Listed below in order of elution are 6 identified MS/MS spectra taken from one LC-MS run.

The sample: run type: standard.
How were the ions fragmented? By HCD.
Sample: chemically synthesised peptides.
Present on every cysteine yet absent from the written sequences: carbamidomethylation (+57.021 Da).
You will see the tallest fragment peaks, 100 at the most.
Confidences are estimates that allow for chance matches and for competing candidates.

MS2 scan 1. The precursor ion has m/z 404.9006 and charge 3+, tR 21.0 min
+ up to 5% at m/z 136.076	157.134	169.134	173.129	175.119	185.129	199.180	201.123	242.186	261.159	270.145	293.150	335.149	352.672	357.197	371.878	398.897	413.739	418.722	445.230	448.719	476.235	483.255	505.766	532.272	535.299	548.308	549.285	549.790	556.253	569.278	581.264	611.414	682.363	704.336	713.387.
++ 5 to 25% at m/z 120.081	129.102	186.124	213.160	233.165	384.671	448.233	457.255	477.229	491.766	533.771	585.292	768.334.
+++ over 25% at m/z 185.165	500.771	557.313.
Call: VLSSLKHLCR - almost certain, 99%
PTMs: only the fixed ones
Theoretical neutral mass: 1211.6809 Da
Precursor neutral mass: 1211.680 Da
Ion assignments:
m/z 500.771: y8^2+
m/z 557.313: y9^2+
m/z 185.165: a2
m/z 585.292: y4
m/z 213.160: b2
m/z 457.255: y7^2+
m/z 491.766: y8-18^2+
m/z 448.233: y3
m/z 548.308: y9-18^2+
m/z 713.387: y5
m/z 413.739: y6^2+
m/z 357.197: y5^2+
m/z 293.150: y4^2+
m/z 175.119: y1
m/z 398.897: prec-18^3+
m/z 335.149: y2
m/z 371.878: y9^3+
m/z 242.186: LK internal
m/z 173.129: LS-28 internal
m/z 201.123: LS internal

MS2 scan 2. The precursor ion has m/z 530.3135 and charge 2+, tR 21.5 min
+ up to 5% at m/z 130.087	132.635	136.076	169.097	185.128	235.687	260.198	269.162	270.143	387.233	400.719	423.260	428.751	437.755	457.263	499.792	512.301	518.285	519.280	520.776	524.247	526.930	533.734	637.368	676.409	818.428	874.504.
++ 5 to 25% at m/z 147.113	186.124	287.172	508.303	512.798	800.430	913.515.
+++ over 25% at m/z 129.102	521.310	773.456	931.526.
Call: KGTPPGVYIK - almost certain, 99%
PTMs: none
Theoretical neutral mass: 1058.6124 Da
Precursor neutral mass: 1058.612 Da
Ion assignments:
m/z 521.310: prec-18^2+
m/z 129.102: y1-18
m/z 931.526: y9
m/z 773.456: y7
m/z 287.172: b3
m/z 913.515: b9
m/z 147.113: y1
m/z 800.430: b8
m/z 186.124: b2
m/z 874.504: y8
m/z 637.368: b7
m/z 260.198: y2
m/z 387.233: y7^2+
m/z 269.162: b3-18
m/z 676.409: y6
m/z 423.260: y3
m/z 457.263: b9^2+
m/z 437.755: y8^2+
m/z 400.719: b8^2+
m/z 270.143: b3-17
m/z 130.087: y1-17
m/z 136.076: Y immonium
m/z 428.751: y8-18^2+
m/z 169.097: b2-17

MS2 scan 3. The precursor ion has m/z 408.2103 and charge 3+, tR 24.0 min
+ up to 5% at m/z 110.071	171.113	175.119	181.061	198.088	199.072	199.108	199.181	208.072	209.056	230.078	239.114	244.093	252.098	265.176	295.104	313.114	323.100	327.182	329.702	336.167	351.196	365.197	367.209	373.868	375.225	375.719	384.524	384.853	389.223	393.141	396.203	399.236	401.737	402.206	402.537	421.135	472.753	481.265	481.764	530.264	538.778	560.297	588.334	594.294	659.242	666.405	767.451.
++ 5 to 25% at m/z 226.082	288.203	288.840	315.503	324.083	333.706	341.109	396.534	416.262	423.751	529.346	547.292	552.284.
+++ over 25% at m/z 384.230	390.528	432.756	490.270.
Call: ENDPTHIQLR - almost certain, 99%
PTMs: none
Theoretical neutral mass: 1221.6102 Da
Precursor neutral mass: 1221.609 Da
Ion assignments:
m/z 432.756: y7^2+
m/z 384.230: y6^2+
m/z 490.270: y8^2+
m/z 226.082: b2-18
m/z 333.706: y5^2+
m/z 288.840: y7^3+
m/z 341.109: b3-18
m/z 416.262: y3
m/z 529.346: y4
m/z 547.292: y9^2+
m/z 423.751: y7-18^2+
m/z 288.203: y2
m/z 666.405: y5
m/z 538.778: y9-17^2+
m/z 402.537: prec-17^3+
m/z 375.719: y6-17^2+
m/z 265.176: y4^2+
m/z 239.114: TH internal
m/z 481.764: y8-18^2+ 13C
m/z 481.265: y8-18^2+
m/z 327.182: y8^3+
m/z 375.225: y6-18^2+
m/z 399.236: y3-17
m/z 175.119: y1
m/z 244.093: b2
m/z 199.108: PT internal
m/z 402.206: prec-18^3+
m/z 767.451: y6
m/z 110.071: H immonium
m/z 230.078: ND internal
m/z 336.167: PTH internal
m/z 365.197: y9^3+
m/z 171.113: PT-28 internal

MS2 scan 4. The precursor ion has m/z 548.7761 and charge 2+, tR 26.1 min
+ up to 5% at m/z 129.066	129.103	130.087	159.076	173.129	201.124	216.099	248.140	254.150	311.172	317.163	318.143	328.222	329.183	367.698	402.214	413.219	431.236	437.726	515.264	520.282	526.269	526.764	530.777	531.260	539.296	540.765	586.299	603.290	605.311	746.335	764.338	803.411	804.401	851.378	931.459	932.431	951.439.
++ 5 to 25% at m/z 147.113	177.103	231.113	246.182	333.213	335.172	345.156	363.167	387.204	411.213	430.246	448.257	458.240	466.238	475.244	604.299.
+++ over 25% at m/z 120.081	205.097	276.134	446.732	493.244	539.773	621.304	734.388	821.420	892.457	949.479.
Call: FGASIQCSVK - almost certain, 99%
PTMs: only the fixed ones
Theoretical neutral mass: 1095.5383 Da
Precursor neutral mass: 1095.538 Da
Ion assignments:
m/z 205.097: b2
m/z 821.420: y7
m/z 621.304: y5
m/z 539.773: prec-18^2+
m/z 120.081: F immonium
m/z 276.134: b3
m/z 446.732: y8^2+
m/z 949.479: y9
m/z 734.388: y6
m/z 892.457: y8
m/z 493.244: y4
m/z 363.167: b4
m/z 147.113: y1
m/z 458.240: b5-18
m/z 345.156: b4-18
m/z 475.244: y9^2+
m/z 177.103: a2
m/z 333.213: y3
m/z 411.213: y7^2+
m/z 466.238: y9-18^2+
m/z 335.172: a4
m/z 246.182: y2
m/z 437.726: y8-18^2+
m/z 367.698: y6^2+
m/z 932.431: b9-18
m/z 586.299: b6-18
m/z 603.290: y5-18
m/z 159.076: AS internal
m/z 201.124: SI internal
m/z 130.087: y1-17
m/z 329.183: SIQ internal
m/z 129.103: y1-18
m/z 311.172: SIQ-18 internal
m/z 173.129: SI-28 internal
m/z 803.411: y7-18
m/z 764.338: b7
m/z 216.099: GAS internal
m/z 248.140: a3
m/z 804.401: y7-17
m/z 746.335: b7-18
m/z 851.378: b8
m/z 129.066: GA internal

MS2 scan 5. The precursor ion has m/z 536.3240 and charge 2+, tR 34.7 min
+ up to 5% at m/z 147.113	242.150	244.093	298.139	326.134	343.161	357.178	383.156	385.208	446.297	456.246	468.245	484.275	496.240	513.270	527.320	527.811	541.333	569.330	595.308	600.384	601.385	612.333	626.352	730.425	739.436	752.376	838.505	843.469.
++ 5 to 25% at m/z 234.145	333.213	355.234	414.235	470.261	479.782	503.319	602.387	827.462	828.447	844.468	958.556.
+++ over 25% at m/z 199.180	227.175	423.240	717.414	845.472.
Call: LLQDVGLVSK - almost certain, 99%
PTMs: none
Theoretical neutral mass: 1070.6336 Da
Precursor neutral mass: 1070.633 Da
Ion assignments:
m/z 845.472: y8
m/z 199.180: a2
m/z 227.175: b2
m/z 717.414: y7
m/z 423.240: y8^2+
m/z 828.447: y8-17
m/z 414.235: y8-18^2+
m/z 503.319: y5
m/z 479.782: y9^2+
m/z 602.387: y6
m/z 958.556: y9
m/z 234.145: y2
m/z 333.213: y3
m/z 355.234: b3
m/z 827.462: y8-18
m/z 470.261: b4
m/z 242.150: LQ internal
m/z 527.811: prec-17^2+
m/z 244.093: QD internal
m/z 569.330: b5
m/z 446.297: y4
m/z 541.333: a5
m/z 147.113: y1
m/z 527.320: prec-18^2+
m/z 456.246: LQDV internal
m/z 739.436: b7
m/z 838.505: b8
m/z 357.178: LQD internal
m/z 343.161: QDV internal
m/z 385.208: DVGL internal
m/z 626.352: b6

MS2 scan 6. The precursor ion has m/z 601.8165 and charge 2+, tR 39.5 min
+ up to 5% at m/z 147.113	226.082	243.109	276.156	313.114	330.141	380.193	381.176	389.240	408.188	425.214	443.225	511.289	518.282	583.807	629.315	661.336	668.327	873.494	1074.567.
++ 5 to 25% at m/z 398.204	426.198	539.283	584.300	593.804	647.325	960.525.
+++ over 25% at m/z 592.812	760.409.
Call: QNSIIEELEK - almost certain, 99%
PTMs: none
Theoretical neutral mass: 1201.6190 Da
Precursor neutral mass: 1201.618 Da
Ion assignments:
m/z 592.812: prec-18^2+
m/z 760.409: y6
m/z 647.325: y5
m/z 426.198: b4-17
m/z 960.525: y8
m/z 539.283: b5-17
m/z 243.109: b2
m/z 518.282: y4
m/z 873.494: y7
m/z 147.113: y1
m/z 313.114: b3-17
m/z 226.082: b2-17
m/z 389.240: y3
m/z 276.156: y2
m/z 330.141: b3
m/z 443.225: b4
m/z 1074.567: y9
m/z 425.214: b4-18
m/z 668.327: b6-17
m/z 629.315: y5-18